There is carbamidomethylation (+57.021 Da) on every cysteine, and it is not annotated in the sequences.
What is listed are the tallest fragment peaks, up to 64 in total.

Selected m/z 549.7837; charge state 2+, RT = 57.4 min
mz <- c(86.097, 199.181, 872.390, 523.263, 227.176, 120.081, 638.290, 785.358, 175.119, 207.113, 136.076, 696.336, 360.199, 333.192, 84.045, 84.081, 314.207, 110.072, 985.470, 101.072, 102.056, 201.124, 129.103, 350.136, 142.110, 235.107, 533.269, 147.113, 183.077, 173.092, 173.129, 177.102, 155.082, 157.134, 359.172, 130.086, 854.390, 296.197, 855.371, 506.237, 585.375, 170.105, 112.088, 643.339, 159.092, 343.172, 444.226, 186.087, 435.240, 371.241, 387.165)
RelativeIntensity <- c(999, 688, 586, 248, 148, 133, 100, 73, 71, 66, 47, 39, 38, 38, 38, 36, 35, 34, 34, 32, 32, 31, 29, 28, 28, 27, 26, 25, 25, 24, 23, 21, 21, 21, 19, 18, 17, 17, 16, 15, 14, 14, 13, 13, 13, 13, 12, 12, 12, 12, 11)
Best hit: LISFDYGQR
Conf.: 99%
Chemical formula: C50H75N13O15
Monoisotopic mass: 1097.5506 Da
Error: +2.1 ppm
Matched intensity: 86%
Bonds covered: 7 of 8
Source protein: 7-cyano-7-deazaguanine synthase (queC, A1B9Q5)
Precursor neutral mass: 1097.553 Da
Residues whose order the peaks leave open: G7-Q8
Marked peaks:
m/z 175.12: y1
m/z 360.20: y3
m/z 523.26: y4
m/z 638.29: y5
m/z 785.36: y6
m/z 872.39: y7
m/z 985.47: y8
m/z 227.18: b2
m/z 314.21: b3
m/z 343.17: y3-NH3
m/z 506.24: y4-NH3
m/z 855.37: y7-NH3
m/z 296.20: b3-H2O
m/z 199.18: a2
m/z 173.13: internal IS-CO
m/z 186.09: internal GQ
m/z 201.12: internal IS
m/z 207.11: internal SF-CO
m/z 235.11: internal SF
m/z 350.14: internal SFD
m/z 84.05: Imm-Q-NH3
m/z 86.10: Imm-L/I
m/z 101.07: Imm-Q
m/z 112.09: Imm-R-NH3
m/z 120.08: Imm-F
m/z 136.08: Imm-Y

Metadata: The sample comes from Paracoccus denitrificans PD1222. The proteins underwent trypsin digestion. MS/MS acquired on Q Exactive.